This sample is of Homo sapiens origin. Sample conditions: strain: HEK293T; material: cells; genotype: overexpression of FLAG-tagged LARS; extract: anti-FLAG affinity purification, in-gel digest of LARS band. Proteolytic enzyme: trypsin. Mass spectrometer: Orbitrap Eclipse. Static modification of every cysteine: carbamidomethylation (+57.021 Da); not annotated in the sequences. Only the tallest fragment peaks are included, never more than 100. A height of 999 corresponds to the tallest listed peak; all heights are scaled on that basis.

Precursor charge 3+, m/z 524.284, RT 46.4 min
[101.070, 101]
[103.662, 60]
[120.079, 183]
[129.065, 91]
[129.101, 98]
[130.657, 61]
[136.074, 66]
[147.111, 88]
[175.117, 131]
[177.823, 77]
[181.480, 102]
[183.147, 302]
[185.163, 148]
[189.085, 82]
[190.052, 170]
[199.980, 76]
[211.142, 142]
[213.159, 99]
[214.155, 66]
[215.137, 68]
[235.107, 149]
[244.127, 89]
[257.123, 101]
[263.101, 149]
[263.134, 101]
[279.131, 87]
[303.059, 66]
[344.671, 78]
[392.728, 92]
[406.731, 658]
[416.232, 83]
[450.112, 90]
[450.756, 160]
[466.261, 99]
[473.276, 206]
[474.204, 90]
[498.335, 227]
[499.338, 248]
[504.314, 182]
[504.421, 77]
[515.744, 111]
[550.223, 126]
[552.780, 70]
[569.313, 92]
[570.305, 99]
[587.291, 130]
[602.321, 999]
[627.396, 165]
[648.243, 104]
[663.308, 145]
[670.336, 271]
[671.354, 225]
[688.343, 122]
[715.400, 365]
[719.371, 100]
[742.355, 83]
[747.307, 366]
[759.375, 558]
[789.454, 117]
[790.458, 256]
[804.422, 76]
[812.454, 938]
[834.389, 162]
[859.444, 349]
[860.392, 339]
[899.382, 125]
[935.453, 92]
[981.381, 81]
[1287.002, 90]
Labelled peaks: [(175.12, "y_1"), (473.28, "y_4"), (602.32, "y_5"), (715.40, "y_6"), (812.45, "y_7"), (406.73, "y_7^2+"), (474.20, "b_4"), (587.29, "b_5"), (688.34, "b_6"), (344.67, "b_6^2+"), (759.38, "b_7"), (569.31, "y_11-NH3^2+"), (670.34, "b_6-H2O"), (742.36, "b_7-NH3"), (101.07, "immonium Q")]
Matches:
#1 KCQGITAPIEAQVR, almost certain, 99%
Mods: only the fixed ones; Molecular formula: C66H115N21O21S; Theoretical neutral mass: 1569.8297 Da; Bonds covered: 8 of 13; Organism: Homo sapiens; Order not fixed by the main ion series: K1-G4, A11-V13